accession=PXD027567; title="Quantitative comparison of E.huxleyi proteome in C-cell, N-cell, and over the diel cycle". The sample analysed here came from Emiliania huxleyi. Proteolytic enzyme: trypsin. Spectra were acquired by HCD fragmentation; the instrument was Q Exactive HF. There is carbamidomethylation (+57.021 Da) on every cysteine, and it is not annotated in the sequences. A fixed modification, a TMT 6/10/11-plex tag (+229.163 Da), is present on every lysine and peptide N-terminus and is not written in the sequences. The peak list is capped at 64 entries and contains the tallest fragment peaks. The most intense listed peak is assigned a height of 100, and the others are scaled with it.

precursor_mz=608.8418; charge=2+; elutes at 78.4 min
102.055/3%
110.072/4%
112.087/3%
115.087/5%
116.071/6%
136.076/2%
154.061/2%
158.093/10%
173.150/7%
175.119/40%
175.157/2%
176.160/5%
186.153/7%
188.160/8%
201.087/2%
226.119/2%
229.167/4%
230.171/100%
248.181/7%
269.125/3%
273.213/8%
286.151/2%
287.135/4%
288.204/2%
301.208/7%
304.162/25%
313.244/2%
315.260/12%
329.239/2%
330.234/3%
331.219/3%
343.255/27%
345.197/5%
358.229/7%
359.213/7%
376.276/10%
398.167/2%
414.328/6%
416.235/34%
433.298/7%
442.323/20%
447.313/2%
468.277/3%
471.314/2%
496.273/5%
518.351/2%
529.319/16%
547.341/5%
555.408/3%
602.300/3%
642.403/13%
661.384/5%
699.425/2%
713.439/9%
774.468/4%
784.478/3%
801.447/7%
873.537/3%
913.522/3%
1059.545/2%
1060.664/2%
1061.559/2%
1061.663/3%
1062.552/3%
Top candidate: ADIIAAEER (confident, 99%)
Mods: only the fixed ones
Theoretical neutral mass: 1215.6662 Da
Bond coverage: 8 of 8
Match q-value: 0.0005
Source protein: Phosphoribosyl-AMP cyclohydrolase (EHUX00137_LOCUS19319, A0A7S3SFI4)
Position in protein: 84-92
Taxon: Emiliania huxleyi
Assignments:
102.055/3% immonium E
110.072/4% unknown
112.087/3% immonium R-NH3
115.087/5% unknown
116.071/6% unknown
136.076/2% unknown
154.061/2% unknown
158.093/10% y(1)-NH3
173.150/7% unknown
175.119/40% y(1)
175.157/2% unknown
176.160/5% unknown
186.153/7% unknown
188.160/8% unknown
201.087/2% unknown
226.119/2% unknown
229.167/4% unknown
230.171/100% cleaved tag
248.181/7% unknown
269.125/3% unknown
273.213/8% a(1)
286.151/2% y(2)-H2O
287.135/4% y(2)-NH3
288.204/2% unknown
301.208/7% b(1)
304.162/25% y(2)
313.244/2% unknown
315.260/12% unknown
329.239/2% unknown
330.234/3% unknown
331.219/3% unknown
343.255/27% unknown
345.197/5% unknown
358.229/7% unknown
359.213/7% unknown
376.276/10% unknown
398.167/2% unknown
414.328/6% unknown
416.235/34% b(2)
433.298/7% unknown
442.323/20% unknown
447.313/2% unknown
468.277/3% unknown
471.314/2% unknown
496.273/5% unknown
518.351/2% unknown
529.319/16% b(3)
547.341/5% unknown
555.408/3% unknown
602.300/3% unknown
642.403/13% b(4)
661.384/5% unknown
699.425/2% unknown
713.439/9% b(5)
774.468/4% unknown
784.478/3% b(6)
801.447/7% y(7)
873.537/3% unknown
913.522/3% b(7)
1059.545/2% unknown
1060.664/2% unknown
1061.559/2% unknown
1061.663/3% unknown
1062.552/3% unknown